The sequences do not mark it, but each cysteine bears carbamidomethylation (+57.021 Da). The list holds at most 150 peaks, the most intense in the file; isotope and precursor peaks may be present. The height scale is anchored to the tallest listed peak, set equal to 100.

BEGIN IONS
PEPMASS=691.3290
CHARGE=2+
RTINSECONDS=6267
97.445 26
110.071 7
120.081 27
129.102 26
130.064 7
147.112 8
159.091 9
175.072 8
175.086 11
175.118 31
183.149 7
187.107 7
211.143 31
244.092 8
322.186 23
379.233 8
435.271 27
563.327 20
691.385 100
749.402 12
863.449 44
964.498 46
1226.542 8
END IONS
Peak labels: y(1) = 175.118 | y(2) = 322.186 | y(3) = 435.271 | y(4) = 563.327 | y(5) = 749.402 | y(6) = 863.449 | y(7) = 964.498 | b(2) = 175.072 | int DQ = 244.092 | Imm-F = 120.081 | Imm-W = 159.091
Match: SSDQTNWQIFR - 99%
Theoretical neutral mass: 1380.6422 Da; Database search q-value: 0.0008; Measured neutral mass: 1380.643 Da; Cleavage: one end was not made by the enzyme

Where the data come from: The proteins had been digested by trypsin. The data come from Q Exactive Plus.